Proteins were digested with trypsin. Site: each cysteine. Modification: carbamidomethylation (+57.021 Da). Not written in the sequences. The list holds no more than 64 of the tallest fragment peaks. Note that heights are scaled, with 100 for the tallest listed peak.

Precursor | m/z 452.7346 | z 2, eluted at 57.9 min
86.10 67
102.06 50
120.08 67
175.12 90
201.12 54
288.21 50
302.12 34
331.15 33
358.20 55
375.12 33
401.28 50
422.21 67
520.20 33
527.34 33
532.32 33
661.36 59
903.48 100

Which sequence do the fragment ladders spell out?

A precursor at m/z 452.7346 with charge 2+ means a neutral mass of 903.455 Da.

y series from the C-terminal end, starting value H2O + H+ (19.018):
y1 175.12: +156.10 = R
y2 288.21: +113.09 = L/I
y3 401.28: +113.07 = L/I
y4 532.32: +131.04 = M
y5 661.36: +129.04 = E
The whole peptide (MH+) lies 243.10 above the last y ion, matching possibly D + K, or D + Q, or E + N, or G + W (order not shown)

That gives <gap 243.10>EMLLR; these steps do not settle the rest. Mass does not tell L from I, so L stands for either.

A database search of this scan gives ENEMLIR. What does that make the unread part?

- EN: calculated 243.086, observed 243.10
Peptide mass: 903.448 Da (calculated).

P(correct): 99%
Marked peaks: y1 (175.12) | y2 (288.21) | y3 (401.28) | y4 (532.32) | y5 (661.36)